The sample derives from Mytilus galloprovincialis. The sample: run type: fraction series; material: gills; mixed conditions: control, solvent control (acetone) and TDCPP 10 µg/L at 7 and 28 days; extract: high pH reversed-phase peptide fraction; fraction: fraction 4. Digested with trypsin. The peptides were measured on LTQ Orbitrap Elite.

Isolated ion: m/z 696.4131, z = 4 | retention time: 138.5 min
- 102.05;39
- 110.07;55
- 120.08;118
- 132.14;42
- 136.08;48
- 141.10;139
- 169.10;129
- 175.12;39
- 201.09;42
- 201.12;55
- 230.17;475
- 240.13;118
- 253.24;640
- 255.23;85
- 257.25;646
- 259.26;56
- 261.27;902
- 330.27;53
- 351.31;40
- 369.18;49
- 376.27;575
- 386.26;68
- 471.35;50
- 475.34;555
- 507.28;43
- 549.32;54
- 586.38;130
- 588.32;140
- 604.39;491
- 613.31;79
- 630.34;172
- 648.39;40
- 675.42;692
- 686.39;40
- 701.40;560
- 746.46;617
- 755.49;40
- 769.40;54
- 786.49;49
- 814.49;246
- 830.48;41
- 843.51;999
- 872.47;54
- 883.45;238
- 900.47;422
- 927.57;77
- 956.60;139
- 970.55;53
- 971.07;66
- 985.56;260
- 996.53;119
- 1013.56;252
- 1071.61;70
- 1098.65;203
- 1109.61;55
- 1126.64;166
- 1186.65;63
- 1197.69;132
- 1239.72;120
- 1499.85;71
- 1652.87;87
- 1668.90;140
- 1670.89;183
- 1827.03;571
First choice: [+229.1629]-REDVGNLILK[+229.1629]DDLPAAEVK[+229.1629]
ID confidence: 99%
Modified residues: a TMT 6/10/11-plex tag on the N-terminus, a TMT 6/10/11-plex tag on K10 and a TMT 6/10/11-plex tag on K19
Molecular formula: C115[13C]12H215N28[15N]3O37
Mass error: +0.9 ppm
Intensity explained: 68%
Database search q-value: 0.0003
Residues whose order the peaks leave open: R1-D3, V4-N6
Fragment assignments:
- 102.05;39 "Imm-E"
- 110.07;55 "unknown"
- 120.08;118 "unknown"
- 132.14;42 "unknown"
- 136.08;48 "unknown"
- 141.10;139 "internal-PA-CO"
- 169.10;129 "internal-PA"
- 175.12;39 "unknown"
- 201.09;42 "internal-AE"
- 201.12;55 "unknown"
- 230.17;475 "intact tag"
- 240.13;118 "internal-PAA"
- 253.24;640 "unknown"
- 255.23;85 "unknown"
- 257.25;646 "unknown"
- 259.26;56 "unknown"
- 261.27;902 "unknown"
- 330.27;53 "unknown"
- 351.31;40 "unknown"
- 369.18;49 "internal-PAAE"
- 376.27;575 "y1"
- 386.26;68 "unknown"
- 471.35;50 "internal-LK[+229.1629]"
- 475.34;555 "y2"
- 507.28;43 "b7++"
- 549.32;54 "unknown"
- 586.38;130 "y3-H2O"
- 588.32;140 "internal-K[+229.1629]DD"
- 604.39;491 "y3"
- 613.31;79 "b3-NH3"
- 630.34;172 "b3"
- 648.39;40 "unknown"
- 675.42;692 "y4"
- 686.39;40 "unknown"
- 701.40;560 "internal-LK[+229.1629]DD"
- 746.46;617 "y5"
- 755.49;40 "unknown"
- 769.40;54 "b5-NH3"
- 786.49;49 "unknown"
- 814.49;246 "unknown"
- 830.48;41 "unknown"
- 843.51;999 "y6"
- 872.47;54 "a6"
- 883.45;238 "b6-NH3"
- 900.47;422 "b6"
- 927.57;77 "unknown"
- 956.60;139 "y7"
- 970.55;53 "unknown"
- 971.07;66 "unknown"
- 985.56;260 "a7"
- 996.53;119 "b7-NH3"
- 1013.56;252 "b7"
- 1071.61;70 "y8"
- 1098.65;203 "a8"
- 1109.61;55 "b8-NH3"
- 1126.64;166 "b8"
- 1186.65;63 "y9"
- 1197.69;132 "unknown"
- 1239.72;120 "b9"
- 1499.85;71 "unknown"
- 1652.87;87 "unknown"
- 1668.90;140 "unknown"
- 1670.89;183 "unknown"
- 1827.03;571 "b12"